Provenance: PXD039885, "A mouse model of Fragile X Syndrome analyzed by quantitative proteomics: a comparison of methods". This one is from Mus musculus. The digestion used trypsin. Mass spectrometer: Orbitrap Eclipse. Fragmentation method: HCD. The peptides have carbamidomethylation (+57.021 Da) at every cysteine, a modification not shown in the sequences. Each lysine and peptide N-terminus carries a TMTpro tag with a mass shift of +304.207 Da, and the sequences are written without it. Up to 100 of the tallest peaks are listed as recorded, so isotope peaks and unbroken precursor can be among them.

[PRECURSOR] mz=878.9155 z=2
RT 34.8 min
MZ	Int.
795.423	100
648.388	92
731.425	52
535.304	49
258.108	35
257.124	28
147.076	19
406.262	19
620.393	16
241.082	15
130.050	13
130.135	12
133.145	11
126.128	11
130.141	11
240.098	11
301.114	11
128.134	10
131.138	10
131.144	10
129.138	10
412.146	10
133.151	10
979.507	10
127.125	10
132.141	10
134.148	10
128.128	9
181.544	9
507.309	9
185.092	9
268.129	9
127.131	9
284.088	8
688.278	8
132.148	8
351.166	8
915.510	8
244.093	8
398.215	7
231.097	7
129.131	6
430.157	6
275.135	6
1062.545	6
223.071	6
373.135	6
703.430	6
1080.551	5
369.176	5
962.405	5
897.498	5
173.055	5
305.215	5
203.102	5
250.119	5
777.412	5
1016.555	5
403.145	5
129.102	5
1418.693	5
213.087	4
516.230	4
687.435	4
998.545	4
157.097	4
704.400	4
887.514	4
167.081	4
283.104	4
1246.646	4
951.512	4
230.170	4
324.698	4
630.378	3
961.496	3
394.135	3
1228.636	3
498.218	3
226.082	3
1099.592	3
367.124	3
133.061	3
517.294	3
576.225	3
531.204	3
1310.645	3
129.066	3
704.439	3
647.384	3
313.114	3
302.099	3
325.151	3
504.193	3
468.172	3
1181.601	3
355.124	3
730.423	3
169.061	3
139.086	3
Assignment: TELM(+15.99)PSTTEGDQQ
Reliability: 99%
Other candidates: none
PTMs: oxidation on M4
Molecular formula: C65[13C]7H118N16[15N]2O30S
Calculated monoisotopic mass: 1755.8158 Da
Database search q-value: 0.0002
Protein: CKLF-like MARVEL transmembrane domain-containing protein 5 (Cmtm5, Q9D6G9)
Species: Mus musculus
Labelled peaks: y1 = 147.076, y2 = 275.135, y5 = 576.225, y9 = 962.405, b1 = 406.262, b2 = 535.304, b3 = 648.388, b4 = 795.423, b6 = 979.507, b7 = 1080.551, b8 = 1181.601, b9 = 1310.645, y1-H2O = 129.066, y2-H2O = 257.124, y2-NH3 = 258.108, y3-NH3 = 373.135, y4-NH3 = 430.157, b2-H2O = 517.294, b3-H2O = 630.378, b4-CH4SO = 731.425, b4-H2O = 777.412, b6-CH4SO = 915.510, b6-H2O = 961.496, b7-CH4SO = 1016.555, b7-H2O = 1062.545, b9-CH4SO = 1246.646, b11-CH4SO = 1418.693, a2 = 507.309, a3 = 620.393, a6 = 951.512, internal PS-CO = 157.097, internal PS-H2O = 167.081, internal GD = 173.055, internal PS = 185.092, internal TT = 203.102, internal TE-H2O = 213.087, internal TE = 231.097, internal DQ = 244.093, internal EGD-H2O = 284.088, internal GDQ = 301.114, internal EGD = 302.099, internal TEGD = 403.145, internal PSTTE = 516.230, cleaved tag = 305.215, reporter = 126.128, reporter = 127.125, reporter = 127.131, reporter = 128.128, reporter = 128.134, reporter = 129.131, reporter = 129.138, reporter = 130.135, reporter = 130.141, reporter = 131.138, reporter = 131.144, reporter = 132.141, reporter = 132.148, reporter = 133.145, reporter = 133.151, reporter = 134.148